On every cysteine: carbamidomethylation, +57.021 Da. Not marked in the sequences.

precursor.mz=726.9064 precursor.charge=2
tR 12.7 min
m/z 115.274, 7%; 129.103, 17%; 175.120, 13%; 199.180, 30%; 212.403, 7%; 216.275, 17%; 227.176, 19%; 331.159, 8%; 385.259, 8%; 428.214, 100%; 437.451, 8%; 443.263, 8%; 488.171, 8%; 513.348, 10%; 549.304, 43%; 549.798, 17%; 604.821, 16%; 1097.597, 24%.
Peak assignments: 175.120 = y1 | 199.180 = a2 | 227.176 = b2 | 385.259 = y3 | 443.263 = y7++ | 513.348 = y4 | 549.304 = y9++ | 604.821 = y10-H2O++ | 1097.597 = y9
Proposed peptide: IIEPDDKEKPLR - very strong, 99%
Mods: none
Molecular formula: C64H109N17O21
Calculated monoisotopic mass: 1451.7984 Da
Share of listed intensity explained: 47%
Cleavages seen: 6 of 11
Order taken from the database: P4-D5, D6-E8, P10-L11

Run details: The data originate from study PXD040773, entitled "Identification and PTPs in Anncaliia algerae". Organism of origin: Anncaliia algerae. Sample details: material: purified polar tubes from germinated spores; extract: 2.5% SDS extract. Digest: trypsin. Tandem mass spectra were obtained on Q Exactive HF by means of HCD fragmentation.